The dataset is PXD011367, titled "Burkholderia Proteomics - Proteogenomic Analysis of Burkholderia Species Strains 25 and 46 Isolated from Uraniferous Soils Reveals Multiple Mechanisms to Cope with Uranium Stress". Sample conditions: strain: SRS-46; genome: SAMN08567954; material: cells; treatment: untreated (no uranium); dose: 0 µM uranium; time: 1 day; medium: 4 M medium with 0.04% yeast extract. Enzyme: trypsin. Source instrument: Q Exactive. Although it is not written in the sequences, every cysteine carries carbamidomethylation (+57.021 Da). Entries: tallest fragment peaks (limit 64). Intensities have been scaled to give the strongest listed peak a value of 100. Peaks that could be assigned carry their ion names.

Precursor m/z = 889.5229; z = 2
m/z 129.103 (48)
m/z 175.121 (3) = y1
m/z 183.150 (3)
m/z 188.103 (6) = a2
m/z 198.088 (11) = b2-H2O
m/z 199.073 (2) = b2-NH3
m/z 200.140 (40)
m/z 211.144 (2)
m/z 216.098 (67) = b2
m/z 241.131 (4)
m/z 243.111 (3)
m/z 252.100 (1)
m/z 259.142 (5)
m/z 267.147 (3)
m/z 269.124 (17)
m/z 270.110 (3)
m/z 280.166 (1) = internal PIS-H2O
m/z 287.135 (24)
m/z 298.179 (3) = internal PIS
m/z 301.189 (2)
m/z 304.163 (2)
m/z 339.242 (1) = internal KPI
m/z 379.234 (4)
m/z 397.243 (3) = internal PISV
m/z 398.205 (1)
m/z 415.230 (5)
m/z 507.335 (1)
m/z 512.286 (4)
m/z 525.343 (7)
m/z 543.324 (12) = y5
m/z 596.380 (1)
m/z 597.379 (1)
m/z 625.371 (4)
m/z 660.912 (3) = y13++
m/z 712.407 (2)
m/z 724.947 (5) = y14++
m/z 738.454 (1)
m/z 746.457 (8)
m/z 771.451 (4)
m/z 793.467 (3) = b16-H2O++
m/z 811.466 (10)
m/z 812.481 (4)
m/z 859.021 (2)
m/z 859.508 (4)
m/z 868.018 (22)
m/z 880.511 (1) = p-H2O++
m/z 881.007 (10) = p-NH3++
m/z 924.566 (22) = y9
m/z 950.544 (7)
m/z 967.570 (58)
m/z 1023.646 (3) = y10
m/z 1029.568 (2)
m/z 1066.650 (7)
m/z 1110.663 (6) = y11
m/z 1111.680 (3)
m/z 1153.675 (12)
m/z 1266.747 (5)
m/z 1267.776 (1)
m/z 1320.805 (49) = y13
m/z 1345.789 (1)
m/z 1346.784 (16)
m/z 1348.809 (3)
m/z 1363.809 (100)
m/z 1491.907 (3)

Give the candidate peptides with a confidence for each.
1) NTNKPISVPVGKPTLGR [0.99]

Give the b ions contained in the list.
b2.